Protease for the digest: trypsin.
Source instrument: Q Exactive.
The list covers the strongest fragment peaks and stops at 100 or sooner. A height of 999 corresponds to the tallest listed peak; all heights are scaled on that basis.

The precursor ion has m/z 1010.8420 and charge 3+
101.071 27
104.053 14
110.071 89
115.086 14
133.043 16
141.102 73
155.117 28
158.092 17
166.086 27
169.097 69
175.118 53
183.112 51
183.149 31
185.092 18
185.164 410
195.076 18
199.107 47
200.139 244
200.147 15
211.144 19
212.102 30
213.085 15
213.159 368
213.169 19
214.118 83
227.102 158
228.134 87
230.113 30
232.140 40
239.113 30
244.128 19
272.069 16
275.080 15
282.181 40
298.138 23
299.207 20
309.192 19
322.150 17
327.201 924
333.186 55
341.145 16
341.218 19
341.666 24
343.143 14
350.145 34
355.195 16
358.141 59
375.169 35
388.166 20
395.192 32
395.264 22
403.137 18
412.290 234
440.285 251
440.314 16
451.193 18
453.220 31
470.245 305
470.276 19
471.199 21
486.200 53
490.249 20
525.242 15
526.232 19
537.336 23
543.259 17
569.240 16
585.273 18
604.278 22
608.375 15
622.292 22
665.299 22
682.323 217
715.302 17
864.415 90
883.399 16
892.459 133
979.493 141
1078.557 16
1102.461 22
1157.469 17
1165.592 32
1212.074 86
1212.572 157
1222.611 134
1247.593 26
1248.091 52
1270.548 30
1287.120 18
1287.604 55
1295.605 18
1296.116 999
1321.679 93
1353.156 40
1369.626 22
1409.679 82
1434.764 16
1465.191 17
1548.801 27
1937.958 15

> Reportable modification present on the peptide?
Yes, the peptide bears carbamidomethylation on C13.

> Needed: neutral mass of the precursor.
It comes to 3029.504 Da, via (m/z − 1.00728) × 3.

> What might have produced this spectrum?
IVNIPAPEMQTQC(+57.02)NIVGSVSPIPDHTGR
Confidence: near certain, 99%

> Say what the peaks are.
{"101.07": "immonium Q", "104.05": "immonium M", "110.07": "immonium H", "133.04": "immonium C(cam)", "141.10": "PA-CO internal", "158.09": "y(1)-NH3", "169.10": "PA internal", "175.12": "y(1)", "183.15": "IP-CO internal", "185.09": "SP internal", "185.16": "a(2)", "199.11": "PE-CO internal", "200.14": "NI-CO internal", "211.14": "IP internal", "212.10": "QT-H2O internal", "213.09": "PD internal", "213.16": "b(2)", "214.12": "VN internal", "227.10": "PE internal", "228.13": "NI internal", "230.11": "QT internal", "232.14": "y(2)", "239.11": "HT internal", "244.13": "VGS internal", "275.08": "C(+57.02)N internal", "282.18": "IPA internal", "298.14": "APE internal", "299.21": "a(3)", "309.19": "b(3)-H2O", "327.20": "b(3)", "333.19": "y(3)", "341.67": "y(6)(2+)", "350.15": "PDH internal", "358.14": "PEM internal", "388.17": "C(+57.02)NI internal", "395.19": "PAPE internal", "403.14": "QC(+57.02)N internal", "412.29": "a(4)", "440.29": "b(4)", "451.19": "PDHT internal", "453.22": "y(4)-NH3", "470.25": "y(4)", "486.20": "PEMQ internal", "490.25": "y(9)(2+)", "526.23": "PAPEM internal", "537.34": "b(5)", "585.27": "y(5)", "608.38": "b(6)", "665.30": "y(6)-NH3", "682.32": "y(6)", "715.30": "PEMQTQ internal", "892.46": "y(8)", "979.49": "y(9)", "1078.56": "y(10)", "1165.59": "y(11)", "1212.07": "y(22)(2+)", "1212.57": "y(22)(2+) M+1", "1222.61": "y(12)", "1247.59": "y(23)(2+)", "1248.09": "y(23)(2+) M+1", "1287.12": "y(24)-H2O(2+)", "1287.60": "y(24)-NH3(2+)", "1296.12": "y(24)(2+)", "1321.68": "y(13)", "1409.68": "y(26)(2+)", "1434.76": "y(14)", "1548.80": "y(15)", "1937.96": "y(18)"}

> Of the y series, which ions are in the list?
y1, y2, y3, y4, y5, y6, y8, y9, y10, y11, y12, y13, y14, y15, y18, y22, y23, y24 and y26.

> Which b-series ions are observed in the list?
b2, b3, b4, b5 and b6.